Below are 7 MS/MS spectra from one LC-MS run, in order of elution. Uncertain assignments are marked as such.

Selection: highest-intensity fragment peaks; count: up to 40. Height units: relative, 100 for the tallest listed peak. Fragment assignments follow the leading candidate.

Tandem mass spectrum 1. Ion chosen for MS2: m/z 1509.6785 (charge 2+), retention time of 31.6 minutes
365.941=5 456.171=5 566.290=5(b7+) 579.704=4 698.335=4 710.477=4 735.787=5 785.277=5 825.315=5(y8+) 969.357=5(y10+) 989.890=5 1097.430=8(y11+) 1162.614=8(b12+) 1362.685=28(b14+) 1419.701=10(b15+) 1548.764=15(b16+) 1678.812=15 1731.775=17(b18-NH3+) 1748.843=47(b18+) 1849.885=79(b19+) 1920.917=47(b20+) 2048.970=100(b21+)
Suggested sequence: VSAGPGPEKPLEAEGEEATAQGSAEEESSSS picked at isotope +1
How sure: 0.90
Other possibilities: none
Elemental formula: C122H193N33O56 | Calculated monoisotopic mass: 3016.3269 Da | Matched intensity: 88% | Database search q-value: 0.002

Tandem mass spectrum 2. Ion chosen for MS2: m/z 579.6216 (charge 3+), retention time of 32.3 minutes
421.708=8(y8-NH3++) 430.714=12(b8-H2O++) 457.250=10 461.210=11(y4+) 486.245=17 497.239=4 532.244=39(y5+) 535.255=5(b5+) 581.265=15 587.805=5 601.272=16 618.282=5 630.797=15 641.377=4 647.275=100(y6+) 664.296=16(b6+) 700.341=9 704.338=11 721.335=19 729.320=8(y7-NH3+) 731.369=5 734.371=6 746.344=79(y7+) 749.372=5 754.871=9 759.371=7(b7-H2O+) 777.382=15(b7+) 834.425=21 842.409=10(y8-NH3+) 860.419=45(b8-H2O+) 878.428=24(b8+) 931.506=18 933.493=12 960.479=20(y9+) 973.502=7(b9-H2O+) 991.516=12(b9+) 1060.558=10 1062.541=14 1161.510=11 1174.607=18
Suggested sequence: EKGGYEITIVDAS(+27.99)NGR
How sure: 0.85
Other possibilities: none
Elemental formula: C73H117N21O28 | Calculated monoisotopic mass: 1735.8377 Da | Precursor mass error: +3.0 ppm | Matched intensity: 62% | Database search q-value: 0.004

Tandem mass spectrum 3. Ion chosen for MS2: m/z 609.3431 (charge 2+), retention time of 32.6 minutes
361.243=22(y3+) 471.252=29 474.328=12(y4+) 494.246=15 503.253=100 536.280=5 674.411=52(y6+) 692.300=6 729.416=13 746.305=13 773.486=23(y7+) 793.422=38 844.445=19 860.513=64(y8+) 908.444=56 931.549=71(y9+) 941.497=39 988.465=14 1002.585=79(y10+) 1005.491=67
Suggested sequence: NTAASVGE(+14.02)ITLK
How sure: 0.85
Other possibilities: none
Elemental formula: C52H92N14O19 | Calculated monoisotopic mass: 1216.6663 Da | Precursor mass error: +4.4 ppm | Matched intensity: 44% | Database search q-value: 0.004

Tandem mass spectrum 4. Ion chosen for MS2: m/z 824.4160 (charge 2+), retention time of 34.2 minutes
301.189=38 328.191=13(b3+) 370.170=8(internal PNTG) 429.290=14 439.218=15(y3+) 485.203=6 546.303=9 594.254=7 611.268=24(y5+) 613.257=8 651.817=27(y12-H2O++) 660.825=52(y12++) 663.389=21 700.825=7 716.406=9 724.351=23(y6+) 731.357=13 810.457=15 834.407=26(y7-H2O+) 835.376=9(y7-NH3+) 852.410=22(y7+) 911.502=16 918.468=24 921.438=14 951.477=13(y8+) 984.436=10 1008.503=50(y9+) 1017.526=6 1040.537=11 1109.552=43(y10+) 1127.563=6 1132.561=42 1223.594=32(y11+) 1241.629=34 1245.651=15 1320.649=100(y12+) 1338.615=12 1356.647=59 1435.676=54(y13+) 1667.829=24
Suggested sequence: LVDPNTGVQLGDYEK
How sure: 0.99
Other possibilities: none
Elemental formula: C72H114N18O26 | Calculated monoisotopic mass: 1646.8152 Da | Precursor mass error: +1.4 ppm | Matched intensity: 55% | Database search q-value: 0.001 | Peptide ends: one end was not made by the enzyme

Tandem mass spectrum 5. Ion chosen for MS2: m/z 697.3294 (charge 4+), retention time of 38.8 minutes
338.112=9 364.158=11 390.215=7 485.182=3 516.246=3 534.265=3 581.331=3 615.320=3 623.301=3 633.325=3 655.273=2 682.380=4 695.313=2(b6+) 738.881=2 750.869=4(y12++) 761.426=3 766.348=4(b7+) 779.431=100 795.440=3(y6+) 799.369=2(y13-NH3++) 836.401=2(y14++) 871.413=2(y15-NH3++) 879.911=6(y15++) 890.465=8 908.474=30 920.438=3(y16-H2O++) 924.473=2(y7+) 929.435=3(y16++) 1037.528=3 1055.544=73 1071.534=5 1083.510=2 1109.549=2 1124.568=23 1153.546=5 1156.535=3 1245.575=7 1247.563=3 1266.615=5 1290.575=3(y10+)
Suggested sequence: FLEASM(+15.99)AYVSGNPILNDEEYDKLK, carrying an aluminium ion in place of three protons (+23.958 Da) at an undetermined site
How sure: 0.40
Other possibilities: none

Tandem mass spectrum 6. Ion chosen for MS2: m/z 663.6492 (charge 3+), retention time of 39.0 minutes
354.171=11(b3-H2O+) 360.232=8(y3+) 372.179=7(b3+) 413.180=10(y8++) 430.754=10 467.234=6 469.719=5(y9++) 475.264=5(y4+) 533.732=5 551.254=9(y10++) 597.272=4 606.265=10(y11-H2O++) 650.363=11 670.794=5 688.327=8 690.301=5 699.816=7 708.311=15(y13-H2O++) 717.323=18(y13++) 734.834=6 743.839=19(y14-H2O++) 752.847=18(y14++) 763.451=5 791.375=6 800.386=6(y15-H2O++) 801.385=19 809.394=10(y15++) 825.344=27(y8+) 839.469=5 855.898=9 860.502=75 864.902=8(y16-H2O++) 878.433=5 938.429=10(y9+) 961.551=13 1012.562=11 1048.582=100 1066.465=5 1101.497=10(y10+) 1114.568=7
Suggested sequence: ELELAGFQYLGGPDDGKR with an aluminium ion in place of three protons (+23.958 Da); the site is not settled
How sure: 0.40
Other possibilities: none

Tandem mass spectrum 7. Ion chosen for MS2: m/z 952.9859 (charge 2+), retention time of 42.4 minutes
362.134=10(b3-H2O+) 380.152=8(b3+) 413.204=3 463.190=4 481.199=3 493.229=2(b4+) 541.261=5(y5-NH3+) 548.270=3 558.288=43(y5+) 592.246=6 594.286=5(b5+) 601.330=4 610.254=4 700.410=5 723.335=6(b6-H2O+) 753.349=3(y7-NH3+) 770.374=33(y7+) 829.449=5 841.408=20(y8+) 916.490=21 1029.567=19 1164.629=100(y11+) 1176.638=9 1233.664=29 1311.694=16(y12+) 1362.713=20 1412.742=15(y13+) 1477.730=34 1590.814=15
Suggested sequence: YSEITFPILAPDPAT(+27.99)NK
How sure: 0.35
Other possibilities: none

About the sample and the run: The sample is from Arabidopsis thaliana. The proteins had been digested by trypsin. The data come from Q Exactive.